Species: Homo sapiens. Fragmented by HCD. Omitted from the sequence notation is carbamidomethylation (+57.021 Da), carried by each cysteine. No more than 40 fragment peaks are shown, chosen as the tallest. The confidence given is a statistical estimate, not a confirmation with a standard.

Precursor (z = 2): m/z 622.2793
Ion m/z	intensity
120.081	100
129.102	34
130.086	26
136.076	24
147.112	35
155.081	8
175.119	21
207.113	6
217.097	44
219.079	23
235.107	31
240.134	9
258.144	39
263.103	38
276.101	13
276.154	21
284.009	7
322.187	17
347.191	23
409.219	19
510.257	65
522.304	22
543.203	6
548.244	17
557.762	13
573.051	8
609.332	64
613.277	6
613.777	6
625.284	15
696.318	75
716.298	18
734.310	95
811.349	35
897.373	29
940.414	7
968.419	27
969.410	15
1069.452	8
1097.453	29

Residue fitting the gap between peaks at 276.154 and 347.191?
The distance between the peaks is 71.037, which fits the residue mass of alanine (A), 71.037.

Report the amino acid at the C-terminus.
That is lysine (K).

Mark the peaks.
m/z 147.112: y1 +K
m/z 276.154: y2 +E
m/z 347.191: y3 +A
m/z 510.257: y4 +Y
m/z 625.284: y5 +D
m/z 696.318: y6 +A
m/z 811.349: y7 +D
m/z 557.762: y9(2+) +RF
m/z 548.244: b4
m/z 734.310: b6 +AD
m/z 897.373: b7 +Y
m/z 968.419: b8 +A
m/z 1097.453: b9 +E
m/z 129.102: y1-H2O
m/z 130.086: y1-NH3
m/z 258.144: y2-H2O
m/z 940.414: y8-H2O
m/z 716.298: b6-H2O
m/z 1069.452: a9
m/z 613.277: precursor-H2O(2+)
m/z 613.777: precursor-NH3(2+)
m/z 207.113: internal YA-CO
m/z 235.107: internal YA
m/z 263.103: internal FD
m/z 120.081: imm. F
m/z 136.076: imm. Y

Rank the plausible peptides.
ERFDADYAEK
Match probability: 99%

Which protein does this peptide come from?
Sulfotransferase 1A1 (SULT1A1, P50225), residues 274 to 283; the same sequence is also encoded elsewhere (other genes: 2).

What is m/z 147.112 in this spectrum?
The m/z 147.112 peak is y1, meaning the last residue (K), charge 1+.

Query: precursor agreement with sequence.
Taking 622.2831 as the calculated m/z, the error equals -6.1 ppm.